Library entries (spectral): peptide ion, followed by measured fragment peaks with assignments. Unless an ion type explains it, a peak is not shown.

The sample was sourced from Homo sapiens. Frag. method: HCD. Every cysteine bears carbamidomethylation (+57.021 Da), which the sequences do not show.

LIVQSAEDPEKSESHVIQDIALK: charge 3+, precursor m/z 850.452
[
110.0721=284 = imm H
129.1027=331 = y_1-H2O+
130.0865=146 = y_1-NH3+
147.1130=205 = y_1+
199.1812=999 = a_2+
227.1035=101 = PE internal
227.1759=893 = b_2+
228.1351=291 = VQ internal
260.1965=195 = y_2+
326.2442=96 = b_3+
331.2351=285 = y_3+
355.1985=145 = PEK internal
357.1767=57 = IQD internal
403.1477=51 = SAED internal
428.2162=61 = QDIA internal
444.3194=357 = y_4+
559.3471=122 = y_5+
687.4075=141 = y_6+
734.4122=50 = y_13++
800.4930=456 = y_7+
816.8943=51 = b_15-H2O++
847.4612=834 = y_15++
875.4325=94 = b_16++
899.5654=275 = y_8+
904.9786=60 = y_16++
1005.0189=196 = y_18++
1036.6208=102 = y_9+
1040.0320=105 = y_19-NH3++
1048.5349=497 = y_19++
1053.5278=121 = b_19++
1104.0498=197 = y_20-NH3++
1123.6520=53 = y_10+
1162.0973=176 = y_21++
1252.6986=56 = y_11+
1339.7206=174 = y_12+
1693.9275=52 = y_15+
]
Certainty: 0.99